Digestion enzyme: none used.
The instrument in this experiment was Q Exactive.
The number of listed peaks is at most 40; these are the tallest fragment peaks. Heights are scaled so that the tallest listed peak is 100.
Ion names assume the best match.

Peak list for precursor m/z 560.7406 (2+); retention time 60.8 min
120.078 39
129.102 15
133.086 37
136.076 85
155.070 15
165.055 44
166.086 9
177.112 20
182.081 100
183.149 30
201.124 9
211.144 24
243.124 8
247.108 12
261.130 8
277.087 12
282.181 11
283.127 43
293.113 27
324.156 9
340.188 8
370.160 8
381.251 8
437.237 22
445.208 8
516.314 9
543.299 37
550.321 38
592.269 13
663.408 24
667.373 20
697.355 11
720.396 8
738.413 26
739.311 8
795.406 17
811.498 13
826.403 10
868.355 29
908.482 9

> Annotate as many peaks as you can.
immonium Y = 136.076; y(1) = 182.081; int(PAFE) = 445.208; b(5) = 592.269; b(6) = 739.311; b(7) = 868.355

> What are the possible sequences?
FPAFEM[+15.9949]EAY
Confidence: 99%
Next best: n/a

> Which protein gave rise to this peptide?
N-acyl-aromatic-L-amino acid amidohydrolase (carboxylate-forming) (ACY3, Q96HD9), residues 215 to 223.

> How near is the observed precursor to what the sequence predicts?
theoretical_mz=560.7364; error=+7.4 ppm.

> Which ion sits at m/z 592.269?
mz=592.269; ion=b(5); description=the first 5 residues (FPAFE), charge 1+

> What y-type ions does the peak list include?
y1.